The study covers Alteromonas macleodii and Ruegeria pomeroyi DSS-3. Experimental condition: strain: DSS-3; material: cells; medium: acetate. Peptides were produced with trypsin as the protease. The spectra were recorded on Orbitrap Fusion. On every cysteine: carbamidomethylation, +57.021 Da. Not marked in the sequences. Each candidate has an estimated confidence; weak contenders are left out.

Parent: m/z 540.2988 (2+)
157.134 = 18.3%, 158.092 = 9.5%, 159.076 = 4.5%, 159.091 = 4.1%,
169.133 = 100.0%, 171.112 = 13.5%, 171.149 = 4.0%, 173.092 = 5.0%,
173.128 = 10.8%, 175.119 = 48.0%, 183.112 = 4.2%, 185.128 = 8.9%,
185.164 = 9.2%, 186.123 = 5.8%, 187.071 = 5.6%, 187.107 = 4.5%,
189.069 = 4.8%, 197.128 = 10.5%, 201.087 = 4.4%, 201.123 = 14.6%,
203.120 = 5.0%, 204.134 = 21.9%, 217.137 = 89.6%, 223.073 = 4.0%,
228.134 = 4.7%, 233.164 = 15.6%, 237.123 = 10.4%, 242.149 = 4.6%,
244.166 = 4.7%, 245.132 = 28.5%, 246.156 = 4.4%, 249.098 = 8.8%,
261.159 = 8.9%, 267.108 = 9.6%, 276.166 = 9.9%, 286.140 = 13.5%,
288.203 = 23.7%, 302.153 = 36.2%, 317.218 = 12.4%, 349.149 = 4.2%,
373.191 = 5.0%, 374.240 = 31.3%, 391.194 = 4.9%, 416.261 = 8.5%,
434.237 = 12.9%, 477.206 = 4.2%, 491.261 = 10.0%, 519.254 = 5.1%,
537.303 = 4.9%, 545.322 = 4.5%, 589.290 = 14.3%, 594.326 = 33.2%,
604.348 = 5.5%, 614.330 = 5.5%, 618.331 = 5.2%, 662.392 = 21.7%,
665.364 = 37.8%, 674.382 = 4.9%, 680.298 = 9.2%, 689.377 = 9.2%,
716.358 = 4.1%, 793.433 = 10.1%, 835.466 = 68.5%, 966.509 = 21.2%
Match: IMGLAGYGLGK
How sure: very high
Mods: none | Calculated mass: 1078.5845 Da | Matched intensity: 49% | Protein match: Cytosine deaminase, putative (SPO2806, Q5LPP2) | Location: 356-366 | Species: Ruegeria pomeroyi | Residues whose order the peaks leave open: G10-K11
Annotated peaks:
157.134 = 18.3% LA-CO internal, 158.092 = 9.5% unknown, 159.076 = 4.5% unknown, 159.091 = 4.1% unknown,
169.133 = 100.0% unknown, 171.112 = 13.5% GL internal, 171.149 = 4.0% unknown, 173.092 = 5.0% unknown,
173.128 = 10.8% unknown, 175.119 = 48.0% unknown, 183.112 = 4.2% unknown, 185.128 = 8.9% LA internal,
185.164 = 9.2% unknown, 186.123 = 5.8% y2-H2O, 187.071 = 5.6% unknown, 187.107 = 4.5% y2-NH3,
189.069 = 4.8% MG internal, 197.128 = 10.5% unknown, 201.087 = 4.4% unknown, 201.123 = 14.6% unknown,
203.120 = 5.0% unknown, 204.134 = 21.9% y2, 217.137 = 89.6% a2, 223.073 = 4.0% unknown,
228.134 = 4.7% GLG internal, 233.164 = 15.6% unknown, 237.123 = 10.4% unknown, 242.149 = 4.6% GLA internal,
244.166 = 4.7% unknown, 245.132 = 28.5% b2, 246.156 = 4.4% unknown, 249.098 = 8.8% unknown,
261.159 = 8.9% unknown, 267.108 = 9.6% unknown, 276.166 = 9.9% unknown, 286.140 = 13.5% unknown,
288.203 = 23.7% unknown, 302.153 = 36.2% b3, 317.218 = 12.4% y3, 349.149 = 4.2% AGYG internal,
373.191 = 5.0% MGLA internal, 374.240 = 31.3% y4, 391.194 = 4.9% GYGL internal, 416.261 = 8.5% unknown,
434.237 = 12.9% unknown, 477.206 = 4.2% unknown, 491.261 = 10.0% unknown, 519.254 = 5.1% unknown,
537.303 = 4.9% y5, 545.322 = 4.5% unknown, 589.290 = 14.3% unknown, 594.326 = 33.2% y6,
604.348 = 5.5% unknown, 614.330 = 5.5% unknown, 618.331 = 5.2% unknown, 662.392 = 21.7% unknown,
665.364 = 37.8% y7, 674.382 = 4.9% unknown, 680.298 = 9.2% unknown, 689.377 = 9.2% unknown,
716.358 = 4.1% unknown, 793.433 = 10.1% unknown, 835.466 = 68.5% y9, 966.509 = 21.2% y10